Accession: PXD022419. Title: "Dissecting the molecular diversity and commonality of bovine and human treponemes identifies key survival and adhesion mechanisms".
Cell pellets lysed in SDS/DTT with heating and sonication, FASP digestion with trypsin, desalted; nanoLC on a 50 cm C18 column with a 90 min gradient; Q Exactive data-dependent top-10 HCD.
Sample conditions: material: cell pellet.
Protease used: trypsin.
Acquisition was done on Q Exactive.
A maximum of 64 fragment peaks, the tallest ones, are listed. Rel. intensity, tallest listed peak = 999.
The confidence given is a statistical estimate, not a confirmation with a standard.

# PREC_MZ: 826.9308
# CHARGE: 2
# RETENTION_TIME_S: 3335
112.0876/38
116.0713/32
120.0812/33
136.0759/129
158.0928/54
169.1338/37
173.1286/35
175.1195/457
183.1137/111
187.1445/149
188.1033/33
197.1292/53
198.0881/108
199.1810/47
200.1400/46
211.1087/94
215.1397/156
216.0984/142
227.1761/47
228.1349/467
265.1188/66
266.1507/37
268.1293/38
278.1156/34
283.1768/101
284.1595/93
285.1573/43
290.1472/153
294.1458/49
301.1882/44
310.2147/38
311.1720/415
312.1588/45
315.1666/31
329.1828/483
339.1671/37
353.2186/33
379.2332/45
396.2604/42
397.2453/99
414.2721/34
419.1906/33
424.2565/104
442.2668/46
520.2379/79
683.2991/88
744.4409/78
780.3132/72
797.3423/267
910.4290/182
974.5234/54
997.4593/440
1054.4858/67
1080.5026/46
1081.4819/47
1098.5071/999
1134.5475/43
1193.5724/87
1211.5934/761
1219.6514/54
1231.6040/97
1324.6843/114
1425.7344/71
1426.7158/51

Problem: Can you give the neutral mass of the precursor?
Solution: M = (m/z − 1.00728) × 2 = 1651.847 Da.

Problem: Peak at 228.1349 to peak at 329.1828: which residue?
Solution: Delta = 101.0479; match: threonine (T) (residue mass 101.0477).

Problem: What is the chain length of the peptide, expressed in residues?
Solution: 14 residues long.

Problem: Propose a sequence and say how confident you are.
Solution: LNTLLTSINYTEDR
Probability correct: 0.99

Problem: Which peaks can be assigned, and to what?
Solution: y1 = 175.12, y2 = 290.15, y3 = 419.19, y4 = 520.24, y5 = 683.30, y6 = 797.34, y7 = 910.43, y8 = 997.46, y9 = 1098.51, y10 = 1211.59, y11 = 1324.68, y12 = 1425.73, b2 = 228.13, b3 = 329.18, b4 = 442.27, y1-NH3 = 158.09, y6-NH3 = 780.31, y9-H2O = 1080.50, y9-NH3 = 1081.48, y10-H2O = 1193.57, b2-NH3 = 211.11, b3-H2O = 311.17, b3-NH3 = 312.16, b4-H2O = 424.26, a2 = 200.14, a3 = 301.19, a4 = 414.27, internal TL-CO = 187.14, internal NT-CO = 188.10, internal TL-H2O = 197.13, internal NT-H2O = 198.09, internal LL-CO = 199.18, internal TL = 215.14, internal NT = 216.10, internal LL = 227.18, internal YT = 265.12, internal NY = 278.12, internal SIN = 315.17, imm R-NH3 = 112.09, imm Y = 136.08